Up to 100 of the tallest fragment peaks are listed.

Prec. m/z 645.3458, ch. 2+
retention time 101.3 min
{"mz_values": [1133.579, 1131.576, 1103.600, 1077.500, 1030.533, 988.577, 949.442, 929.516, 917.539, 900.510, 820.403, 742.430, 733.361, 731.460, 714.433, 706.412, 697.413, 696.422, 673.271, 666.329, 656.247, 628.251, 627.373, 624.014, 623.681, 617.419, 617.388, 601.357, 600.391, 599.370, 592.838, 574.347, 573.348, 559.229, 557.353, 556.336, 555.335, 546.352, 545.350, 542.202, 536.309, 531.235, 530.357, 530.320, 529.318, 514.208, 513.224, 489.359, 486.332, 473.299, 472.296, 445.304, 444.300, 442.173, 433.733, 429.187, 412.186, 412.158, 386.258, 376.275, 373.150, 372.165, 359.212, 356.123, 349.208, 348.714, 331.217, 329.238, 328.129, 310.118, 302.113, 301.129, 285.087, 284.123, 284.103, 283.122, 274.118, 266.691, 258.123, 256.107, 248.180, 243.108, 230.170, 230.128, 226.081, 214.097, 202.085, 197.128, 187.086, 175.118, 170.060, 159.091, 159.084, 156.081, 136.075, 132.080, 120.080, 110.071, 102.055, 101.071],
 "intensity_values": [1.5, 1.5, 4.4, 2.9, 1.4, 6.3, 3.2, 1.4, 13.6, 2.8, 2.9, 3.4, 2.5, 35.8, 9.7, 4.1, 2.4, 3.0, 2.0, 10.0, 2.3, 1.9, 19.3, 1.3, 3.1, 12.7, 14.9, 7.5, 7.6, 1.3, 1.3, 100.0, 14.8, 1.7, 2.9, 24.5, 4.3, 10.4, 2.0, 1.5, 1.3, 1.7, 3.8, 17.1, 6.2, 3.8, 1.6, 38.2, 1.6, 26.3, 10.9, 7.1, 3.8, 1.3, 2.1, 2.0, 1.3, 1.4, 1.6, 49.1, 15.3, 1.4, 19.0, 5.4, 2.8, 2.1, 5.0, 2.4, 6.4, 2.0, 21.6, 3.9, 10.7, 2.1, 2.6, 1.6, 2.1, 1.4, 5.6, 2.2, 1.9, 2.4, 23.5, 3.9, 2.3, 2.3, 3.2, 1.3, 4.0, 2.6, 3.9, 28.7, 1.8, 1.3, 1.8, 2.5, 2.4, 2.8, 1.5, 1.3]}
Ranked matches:
  WDAWNQLK(tmt) (confidence 99%)
Mass error: +0.3 ppm
Explained intensity: 39%
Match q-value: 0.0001
Protein match: Acyl-CoA-binding protein (REEP5, A0ABI7WN12)
Location: 146-153
Order not shown by the fragments: none
Fragment annotation: 101.071 (imm(Q)), 159.091 (imm(W)), 230.170 (tag ion), 274.118 (a2), 284.103 (b2-H2O), 302.113 (b2), 372.165 (internal-AWN), 373.150 (b3), 376.275 (y1), 429.187 (internal-WNQ), 489.359 (y2), 531.235 (a4), 559.229 (b4), 600.391 (y3-NH3), 617.419 (y3), 656.247 (b5-NH3), 673.271 (b5), 714.433 (y4-NH3), 731.460 (y4), 900.510 (y5-NH3), 917.539 (y5), 988.577 (y6), 1103.600 (y7)

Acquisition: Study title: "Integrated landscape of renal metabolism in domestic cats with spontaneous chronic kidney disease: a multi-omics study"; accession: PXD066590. Sample organism: Felis catus. The digest was prepared with trypsin. Mass spectrometer used: Orbitrap Fusion Lumos.